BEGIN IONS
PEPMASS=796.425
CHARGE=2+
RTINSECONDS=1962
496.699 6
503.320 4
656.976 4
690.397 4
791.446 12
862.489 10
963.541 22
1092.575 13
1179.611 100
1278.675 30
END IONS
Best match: EALVSETATTSIELK
Probability correct: 99%
Other contenders: n/a
Modifications: none | Chemical formula: C68H118N16O27 | Matched intensity: 93% | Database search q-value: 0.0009 | Precursor neutral mass: 1590.835 Da | Order not fixed by the main ion series: E1-L3, T10-K15
Ion assignments: 690.397 [y6], 791.446 [y7], 862.489 [y8], 963.541 [y9], 1092.575 [y10], 1179.611 [y11], 1278.675 [y12]

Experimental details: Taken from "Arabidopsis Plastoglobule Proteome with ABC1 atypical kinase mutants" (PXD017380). Sample origin: Arabidopsis thaliana. Peptides were generated by digestion with trypsin. Mass spectrometer: Q Exactive.